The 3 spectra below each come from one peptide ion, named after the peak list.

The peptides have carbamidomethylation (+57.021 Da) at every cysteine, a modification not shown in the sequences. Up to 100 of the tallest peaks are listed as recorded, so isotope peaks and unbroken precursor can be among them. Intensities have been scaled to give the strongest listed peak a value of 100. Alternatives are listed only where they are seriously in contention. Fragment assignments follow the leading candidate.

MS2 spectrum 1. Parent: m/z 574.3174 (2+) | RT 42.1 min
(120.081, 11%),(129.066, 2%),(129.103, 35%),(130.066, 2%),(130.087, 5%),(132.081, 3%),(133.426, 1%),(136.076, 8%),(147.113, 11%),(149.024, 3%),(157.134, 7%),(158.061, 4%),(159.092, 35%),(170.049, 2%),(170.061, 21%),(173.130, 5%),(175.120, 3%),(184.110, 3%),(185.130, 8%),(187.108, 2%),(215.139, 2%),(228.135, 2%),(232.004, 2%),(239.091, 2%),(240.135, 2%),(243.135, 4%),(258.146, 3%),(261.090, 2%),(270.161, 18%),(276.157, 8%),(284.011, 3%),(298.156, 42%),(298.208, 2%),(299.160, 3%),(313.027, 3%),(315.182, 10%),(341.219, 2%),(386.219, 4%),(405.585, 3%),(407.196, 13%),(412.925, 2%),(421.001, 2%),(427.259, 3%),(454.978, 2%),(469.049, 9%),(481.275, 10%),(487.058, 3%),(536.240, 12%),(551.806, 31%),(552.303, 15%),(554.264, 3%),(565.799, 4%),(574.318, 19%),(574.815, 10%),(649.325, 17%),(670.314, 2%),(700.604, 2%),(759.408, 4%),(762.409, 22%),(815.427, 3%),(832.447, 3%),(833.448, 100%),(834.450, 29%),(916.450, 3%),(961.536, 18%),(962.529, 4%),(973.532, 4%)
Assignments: y1 +K 147.113 | y2 +E 276.157 | y3 +M 407.196 | y4 +E 536.240 | y5 +I 649.325 | y6 +L 762.409 | y7 +A 833.448 | y8 +K 961.536 | y8++ 481.275 | b2 +WK 315.182 | b3 +A 386.219 | y1-H2O 129.103 | y1-NH3 130.087 | y2-H2O 258.146 | b2-NH3 298.156 | precursor-NH3++ 565.799 | precursor++ 574.318 | internal AL-CO 157.134 | internal AL 185.130 | internal IE-CO 215.139 | internal IE 243.135 | internal EM 261.090 | internal ALIE 427.259 | imm W 159.092 | b2-NH3 isotope 299.160 | precursor++ isotope 574.815 | y7 isotope 834.450
Leading candidate: WKALIEMEK
Conf.: confident

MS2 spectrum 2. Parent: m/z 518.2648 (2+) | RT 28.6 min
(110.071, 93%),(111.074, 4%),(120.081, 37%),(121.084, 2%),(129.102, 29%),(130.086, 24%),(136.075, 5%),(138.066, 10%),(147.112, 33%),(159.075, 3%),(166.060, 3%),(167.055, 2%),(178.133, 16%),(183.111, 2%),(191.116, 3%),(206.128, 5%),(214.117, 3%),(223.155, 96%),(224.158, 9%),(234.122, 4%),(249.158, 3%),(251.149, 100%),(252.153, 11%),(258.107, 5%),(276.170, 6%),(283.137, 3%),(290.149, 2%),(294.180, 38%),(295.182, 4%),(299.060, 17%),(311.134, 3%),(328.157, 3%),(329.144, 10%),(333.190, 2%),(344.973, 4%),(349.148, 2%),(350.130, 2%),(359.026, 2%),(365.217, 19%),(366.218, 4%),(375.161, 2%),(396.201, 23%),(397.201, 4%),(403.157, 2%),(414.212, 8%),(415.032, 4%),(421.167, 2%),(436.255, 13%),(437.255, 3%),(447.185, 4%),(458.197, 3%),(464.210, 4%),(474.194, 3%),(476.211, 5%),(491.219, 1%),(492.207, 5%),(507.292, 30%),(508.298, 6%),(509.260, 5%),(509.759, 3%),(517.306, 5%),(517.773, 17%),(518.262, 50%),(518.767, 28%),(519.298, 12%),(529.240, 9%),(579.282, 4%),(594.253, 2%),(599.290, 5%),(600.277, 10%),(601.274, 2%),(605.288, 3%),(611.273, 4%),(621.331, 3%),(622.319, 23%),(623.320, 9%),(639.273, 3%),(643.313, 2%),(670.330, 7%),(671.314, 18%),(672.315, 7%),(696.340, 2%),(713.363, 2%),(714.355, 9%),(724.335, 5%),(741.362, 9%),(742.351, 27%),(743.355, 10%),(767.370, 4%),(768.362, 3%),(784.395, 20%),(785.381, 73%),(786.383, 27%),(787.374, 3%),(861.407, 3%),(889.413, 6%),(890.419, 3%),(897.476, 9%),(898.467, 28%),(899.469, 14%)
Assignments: y1 +K 147.112 | y2 +F 294.180 | y3 +A 365.217 | y4 +A 436.255 | y5 +A 507.292 | y6 +N(+0.98) 622.319 | y7 +Y 785.381 | y8 +L 898.467 | b2 +HL 251.149 | b3 +Y 414.212 | b4 +N(+0.98) 529.240 | b5 +A 600.277 | b6 +A 671.314 | b7 +A 742.351 | b8 +F 889.413 | y1-H2O 129.102 | y1-NH3 130.086 | y2-H2O 276.170 | y6-NH3 605.288 | y7-NH3 768.362 | b3-H2O 396.201 | b7-H2O 724.335 | a2 223.155 | a7 714.355 | precursor-H2O++ 509.260 | precursor++ 518.262 | internal AAA 214.117 | internal N(+0.98)AA 258.107 | internal AAF 290.149 | internal N(+0.98)AAA 329.144 | imm H 110.071 | imm F 120.081 | imm Y 136.075 | imm H isotope 111.074 | imm F isotope 121.084 | a2 isotope 224.158 | b2 isotope 252.153 | y2 isotope 295.182 | y3 isotope 366.218 | b3-H2O isotope 397.201 | y4 isotope 437.255 | y5 isotope 508.298 | precursor-H2O++ isotope 509.759 | precursor++ isotope 518.767 | y6 isotope 623.320 | b6 isotope 672.315 | b7 isotope 743.355 | y7 isotope 786.383 | b8 isotope 890.419 | y8 isotope 899.469
Leading candidate: HLYN(+0.98)AAAFK
Conf.: confident

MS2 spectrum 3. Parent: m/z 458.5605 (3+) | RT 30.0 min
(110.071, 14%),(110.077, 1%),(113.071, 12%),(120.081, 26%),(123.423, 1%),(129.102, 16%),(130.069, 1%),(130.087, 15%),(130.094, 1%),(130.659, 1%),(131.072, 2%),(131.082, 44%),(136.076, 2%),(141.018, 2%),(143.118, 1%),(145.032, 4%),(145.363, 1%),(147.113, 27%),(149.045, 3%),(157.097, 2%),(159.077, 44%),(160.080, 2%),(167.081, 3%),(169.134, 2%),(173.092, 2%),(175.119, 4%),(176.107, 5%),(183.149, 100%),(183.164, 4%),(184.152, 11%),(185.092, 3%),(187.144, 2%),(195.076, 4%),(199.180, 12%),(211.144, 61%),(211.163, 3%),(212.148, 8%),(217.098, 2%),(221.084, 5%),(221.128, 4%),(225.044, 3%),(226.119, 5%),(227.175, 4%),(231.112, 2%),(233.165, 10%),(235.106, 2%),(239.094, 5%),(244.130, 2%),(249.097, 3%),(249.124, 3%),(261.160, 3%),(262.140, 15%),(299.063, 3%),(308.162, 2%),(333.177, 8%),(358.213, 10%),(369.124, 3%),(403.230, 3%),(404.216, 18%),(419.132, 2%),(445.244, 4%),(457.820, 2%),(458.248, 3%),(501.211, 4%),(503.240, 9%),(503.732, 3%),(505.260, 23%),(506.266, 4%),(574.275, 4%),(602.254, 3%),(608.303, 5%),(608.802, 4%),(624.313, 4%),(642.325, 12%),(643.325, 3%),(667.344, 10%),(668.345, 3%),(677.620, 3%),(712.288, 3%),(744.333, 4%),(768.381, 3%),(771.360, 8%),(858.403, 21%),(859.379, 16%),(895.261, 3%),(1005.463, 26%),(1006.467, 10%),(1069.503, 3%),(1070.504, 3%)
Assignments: y1 +K 147.113 | y2 +D 262.140 | y3 +A 333.177 | y4 +A 404.216 | y5 +T 505.260 | y6 +H 642.325 | y7 +Q(+0.98) 771.360 | y8 +S 858.403 | y9 +F 1005.463 | y9++ 503.240 | y11++ +PL 608.303 | b2 +AS 159.077 | y1-H2O 129.102 | y1-NH3 130.087 | y2-H2O 244.130 | y6-H2O 624.313 | a2 131.082 | internal SP-CO 157.097 | internal SP-H2O 167.081 | internal TA 173.092 | internal PL-CO 183.149 | internal SP 185.092 | internal PL 211.144 | internal FS-H2O 217.098 | internal LF-CO 233.165 | internal FS 235.106 | internal LF 261.160 | internal PLF 358.213 | internal SPLF 445.244 | internal FSQ(+0.98)H 501.211 | imm H 110.071 | imm F 120.081 | b2 isotope 160.080 | internal PL-CO isotope 184.152 | internal PL isotope 212.148 | y5 isotope 506.266 | y11++ isotope 608.802 | y6 isotope 643.325 | y9 isotope 1006.467
Leading candidate: ASPLFSQ(+0.98)HTAADK
Conf.: confident

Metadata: Sample: Homo sapiens. Proteins were proteolysed with trypsin. Which fragmentation method? HCD.